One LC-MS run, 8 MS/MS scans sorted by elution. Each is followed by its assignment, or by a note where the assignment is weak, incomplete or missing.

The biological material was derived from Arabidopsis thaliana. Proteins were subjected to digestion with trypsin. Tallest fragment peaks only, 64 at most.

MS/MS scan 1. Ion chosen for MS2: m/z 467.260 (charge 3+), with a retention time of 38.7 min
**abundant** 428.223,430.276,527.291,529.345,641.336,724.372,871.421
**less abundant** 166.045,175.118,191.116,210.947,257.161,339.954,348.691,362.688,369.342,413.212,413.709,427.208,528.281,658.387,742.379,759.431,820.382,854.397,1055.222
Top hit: (+57.02)-RVDVNTEVGVVR
Assignment confidence: likely, 65%
Runners-up: RVD(+57.02)VNTEVGVVR (long shot, 5%)
The site of the modification is ambiguous.
Observed mass: 1398.758 Da
Ion assignments, taking the likeliest candidate: 175.118 y(1) | 430.276 y(4) | 529.345 y(5) | 658.387 y(6) | 759.431 y(7) | 428.223 b(3) | 527.291 b(4) | 641.336 b(5) | 742.379 b(6) | 871.421 b(7) | 257.161 y(2)-NH3 | 724.372 b(6)-H2O | 362.688 b(6)-H2O^2 | 854.397 b(7)-NH3 | 427.208 b(7)-H2O^2

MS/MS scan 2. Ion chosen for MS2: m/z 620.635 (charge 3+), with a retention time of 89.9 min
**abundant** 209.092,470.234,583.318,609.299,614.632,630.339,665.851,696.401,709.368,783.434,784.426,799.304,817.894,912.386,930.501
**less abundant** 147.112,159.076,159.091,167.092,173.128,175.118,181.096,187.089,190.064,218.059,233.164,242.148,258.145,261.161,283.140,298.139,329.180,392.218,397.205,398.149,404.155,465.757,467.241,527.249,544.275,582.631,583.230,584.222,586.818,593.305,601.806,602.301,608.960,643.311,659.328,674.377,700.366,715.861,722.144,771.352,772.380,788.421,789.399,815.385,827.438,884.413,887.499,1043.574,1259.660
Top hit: QPGC(+57.02)SASELFSILH(+57.02)EK
Assignment confidence: likely, 75%
Observed mass: 1858.883 Da
Ion assignments: 147.112 y(1) | 470.234 y(3) | 583.318 y(4) | 696.401 y(5) | 783.434 y(6) | 392.218 y(6)^2 | 930.501 y(7) | 465.757 y(7)^2 | 586.818 y(9)^2 | 1259.660 y(10) | 630.339 y(10)^2 | 665.851 y(11)^2 | 709.368 y(12)^2 | 817.894 y(14)^2 | 283.140 b(3) | 258.145 y(2)-H2O | 700.366 y(12)-H2O^2 | 209.092 b(2)-NH3 | 583.230 b(6)-H2O | 799.304 b(8)-H2O | 912.386 b(9)-H2O | 614.632 p-H2O^3 | 159.076 internal-SA | 190.064 internal-GC(+57.02)-CO | 218.059 internal-GC(+57.02) | 233.164 internal-LF-CO | 261.161 internal-LF

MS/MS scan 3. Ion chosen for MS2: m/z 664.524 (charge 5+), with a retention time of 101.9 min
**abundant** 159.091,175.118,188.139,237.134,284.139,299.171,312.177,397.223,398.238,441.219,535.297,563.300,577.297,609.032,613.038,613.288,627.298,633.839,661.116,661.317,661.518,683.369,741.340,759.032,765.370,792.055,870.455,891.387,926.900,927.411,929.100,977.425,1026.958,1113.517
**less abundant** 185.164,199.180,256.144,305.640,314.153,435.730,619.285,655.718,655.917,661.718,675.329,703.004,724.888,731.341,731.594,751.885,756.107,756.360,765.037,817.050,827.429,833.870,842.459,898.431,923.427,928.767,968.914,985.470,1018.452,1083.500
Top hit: (+57.02)-IQVHPTHPWLVTADDSDHVSVWNWEHR
Assignment confidence: likely, 70%
Observed mass: 3317.584 Da
Ion assignments: 175.118 y(1) | 312.177 y(2) | 441.219 y(3) | 627.298 y(4) | 314.153 y(4)^2 | 741.340 y(5) | 1113.517 y(8) | 675.329 y(10)^2 | 833.870 y(13)^2 | 891.387 y(14)^2 | 926.900 y(15)^2 | 977.425 y(16)^2 | 1026.958 y(17)^2 | 1083.500 y(18)^2 | 817.050 y(20)^3 | 928.767 y(23)^3 | 299.171 b(2) | 398.238 b(3) | 535.297 b(4) | 870.455 b(7) | 435.730 b(7)^2 | 577.297 b(9)^2 | 633.839 b(10)^2 | 683.369 b(11)^2 | 985.470 b(17)^2 | 703.004 b(18)^3 | 765.037 b(20)^3 | 305.640 y(4)-NH3^2 | 968.914 y(16)-NH3^2 | 1018.452 y(17)-NH3^2 | 724.888 b(12)-H2O^2 | 842.459 a(7) | 661.116 p-NH3^5 | 237.134 internal-VH | 256.144 internal-PW-CO | 284.139 internal-PW | 397.223 internal-PWL | 159.091 imm(W) | 661.317 p-NH3^5 iso1 | 661.518 p-NH3^5 iso2 | 661.718 p-NH3^5 iso3 | 765.370 b(20)^3 iso1 | 929.100 y(23)^3 iso1

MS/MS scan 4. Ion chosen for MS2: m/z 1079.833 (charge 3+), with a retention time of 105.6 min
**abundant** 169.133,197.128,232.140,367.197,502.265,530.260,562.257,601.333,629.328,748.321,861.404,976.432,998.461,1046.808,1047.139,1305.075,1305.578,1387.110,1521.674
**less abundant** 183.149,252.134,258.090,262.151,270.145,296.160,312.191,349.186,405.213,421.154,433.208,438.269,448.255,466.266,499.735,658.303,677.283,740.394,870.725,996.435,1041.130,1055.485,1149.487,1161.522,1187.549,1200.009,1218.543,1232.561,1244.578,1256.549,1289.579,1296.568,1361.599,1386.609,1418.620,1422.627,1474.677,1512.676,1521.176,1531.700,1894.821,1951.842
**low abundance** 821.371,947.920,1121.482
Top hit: VPPTAYPLTGSSDPC(+57.02)YIE(+57.02)AYHLADTNDGR
Assignment confidence: toss-up, 60%
Observed mass: 3236.477 Da
Ion assignments: 232.140 y(2) | 562.257 y(5) | 677.283 y(6) | 748.321 y(7) | 861.404 y(8) | 998.461 y(9) | 499.735 y(9)^2 | 1161.522 y(10) | 1232.561 y(11) | 1418.620 y(12) | 1531.700 y(13) | 1951.842 y(16) | 976.432 y(16)^2 | 1149.487 y(20)^2 | 1200.009 y(21)^2 | 1256.549 y(22)^2 | 1305.075 y(23)^2 | 1386.609 y(24)^2 | 1521.176 y(27)^2 | 1046.808 y(28)^3 | 197.128 b(2) | 466.266 b(5) | 629.328 b(6) | 1296.568 y(23)-NH3^2 | 1512.676 y(27)-NH3^2 | 448.255 b(5)-H2O | 169.133 a(2) | 438.269 a(5) | 601.333 a(6) | 252.134 internal-PTA-H2O | 258.090 internal-PC(+57.02) | 270.145 internal-PTA | 296.160 internal-PPT | 312.191 internal-PLT | 367.197 internal-PPTA | 421.154 internal-PC(+57.02)Y | 433.208 internal-PTAY | 530.260 internal-PPTAY | 1047.139 y(28)^3 iso1 | 1305.578 y(23)^2 iso1 | 1387.110 y(24)^2 iso1 | 1521.674 y(27)^2 iso1

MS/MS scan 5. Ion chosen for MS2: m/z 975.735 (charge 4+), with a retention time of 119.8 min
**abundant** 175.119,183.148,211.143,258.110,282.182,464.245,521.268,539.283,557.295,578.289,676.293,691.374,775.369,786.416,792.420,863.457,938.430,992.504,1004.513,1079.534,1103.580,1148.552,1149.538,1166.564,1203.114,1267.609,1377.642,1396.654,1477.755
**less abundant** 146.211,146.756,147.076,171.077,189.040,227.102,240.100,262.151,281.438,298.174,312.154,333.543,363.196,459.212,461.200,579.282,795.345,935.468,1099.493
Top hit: TSSPLAPEFSSQVYPLSKPVDSSVQTSSEATLNTTSR as its M+1 isotope
Assignment confidence: likely, 80%
Runners-up: TSSPLAPEFSSQ(+0.98)VYPLSKPVDSSVQTSSEATLNTTSR (long shot, 5%)
Either deamidation, or the instrument picked a heavier isotope.
Observed mass: 3898.911 Da (M+1 peak)
Ion assignments, taking the likeliest candidate: 175.119 y(1) | 262.151 y(2) | 363.196 y(3) | 464.245 y(4) | 578.289 y(5) | 691.374 y(6) | 792.420 y(7) | 863.457 y(8) | 992.504 y(9) | 1079.534 y(10) | 1166.564 y(11) | 1267.609 y(12) | 557.295 b(6) | 1148.552 y(11)-H2O | 1149.538 y(11)-NH3 | 171.077 b(2)-H2O | 258.110 b(3)-H2O | 539.283 b(6)-H2O | 183.148 internal-PL-CO | 211.143 internal-PL | 227.102 internal-PE | 282.182 internal-PLA | 298.174 internal-SPL | 312.154 internal-PVD | 461.200 internal-PEFS | 676.293 internal-PEFSSQ

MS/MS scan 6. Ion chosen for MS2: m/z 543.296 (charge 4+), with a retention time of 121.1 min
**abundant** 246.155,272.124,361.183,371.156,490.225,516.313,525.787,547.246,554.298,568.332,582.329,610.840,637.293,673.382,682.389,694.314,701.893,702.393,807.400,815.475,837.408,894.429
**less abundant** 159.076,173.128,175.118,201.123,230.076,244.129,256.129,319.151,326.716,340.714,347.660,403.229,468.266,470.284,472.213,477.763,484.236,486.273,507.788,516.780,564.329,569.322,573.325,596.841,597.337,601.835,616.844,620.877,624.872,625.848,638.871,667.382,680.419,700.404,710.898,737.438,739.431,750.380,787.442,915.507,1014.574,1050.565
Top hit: RGQKPLPGTDIISLFE(+57.02)DAR
Assignment confidence: toss-up, 60%
Observed mass: 2169.155 Da
Ion assignments: 175.118 y(1) | 246.155 y(2) | 361.183 y(3) | 547.246 y(4) | 694.314 y(5) | 347.660 y(5)^2 | 807.400 y(6) | 894.429 y(7) | 470.284 b(4) | 680.419 b(6) | 340.714 b(6)^2 | 1050.565 b(10) | 525.787 b(10)^2 | 582.329 b(11)^2 | 638.871 b(12)^2 | 682.389 b(13)^2 | 516.780 b(10)-H2O^2 | 573.325 b(11)-H2O^2 | 673.382 b(13)-H2O^2 | 159.076 internal-GT | 173.128 internal-IS-CO | 201.123 internal-IS | 256.129 internal-PGT | 371.156 internal-PGTD | 484.236 internal-PGTDI

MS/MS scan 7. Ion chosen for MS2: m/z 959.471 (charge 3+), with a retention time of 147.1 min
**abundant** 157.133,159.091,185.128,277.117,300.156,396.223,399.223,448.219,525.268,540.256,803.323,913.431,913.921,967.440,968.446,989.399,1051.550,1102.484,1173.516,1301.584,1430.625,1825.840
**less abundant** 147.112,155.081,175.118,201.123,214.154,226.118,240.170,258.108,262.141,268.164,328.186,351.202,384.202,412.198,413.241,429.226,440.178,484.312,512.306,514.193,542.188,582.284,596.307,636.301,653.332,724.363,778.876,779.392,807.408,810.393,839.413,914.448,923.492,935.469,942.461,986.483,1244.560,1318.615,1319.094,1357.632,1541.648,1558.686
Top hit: ALVDLPAGWQPGIQEGAALWD(-18.01)EEWDK
Assignment confidence: toss-up, 40%
Runners-up: ALVDLPAGWQPGIQEGAALWDE(-18.01)EWDK (long shot, 25%); ALVDLPAGWQPGIQEGAALWDEE(-18.01)WDK (long shot, 25%)
The site of the modification is ambiguous.
Observed mass: 2875.391 Da
Ion assignments, taking the likeliest candidate: 147.112 y(1) | 262.141 y(2) | 448.219 y(3) | 803.323 y(6) | 989.399 y(7) | 1102.484 y(8) | 1173.516 y(9) | 1244.560 y(10) | 1301.584 y(11) | 1430.625 y(12) | 1558.686 y(13) | 1825.840 y(16) | 913.431 y(16)^2 | 185.128 b(2) | 399.223 b(4) | 512.306 b(5) | 923.492 b(9) | 1051.550 b(10) | 1541.648 y(13)-NH3 | 968.446 y(17)-H2O^2 | 157.133 a(2) | 484.312 a(5) | 155.081 internal-PG | 226.118 internal-QP | 258.108 internal-QE | 268.164 internal-PGI | 328.186 internal-LVD | 396.223 internal-QPGI | 412.198 internal-WQP | 525.268 internal-PGIQE | 540.256 internal-PAGWQ | 542.188 internal-WD(-18.01)EE | 582.284 internal-PGIQEG | 159.091 imm(W)

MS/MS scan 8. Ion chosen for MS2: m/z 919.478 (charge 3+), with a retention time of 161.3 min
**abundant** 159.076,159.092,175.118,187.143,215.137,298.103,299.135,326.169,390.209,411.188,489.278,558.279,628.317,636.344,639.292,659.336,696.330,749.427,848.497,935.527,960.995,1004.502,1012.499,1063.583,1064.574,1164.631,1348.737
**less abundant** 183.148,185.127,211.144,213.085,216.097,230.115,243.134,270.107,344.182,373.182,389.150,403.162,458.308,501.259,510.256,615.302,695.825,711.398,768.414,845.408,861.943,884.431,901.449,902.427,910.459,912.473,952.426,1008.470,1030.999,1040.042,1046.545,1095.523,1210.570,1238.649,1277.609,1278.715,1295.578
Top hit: no confident match
Observed mass: 2755.412 Da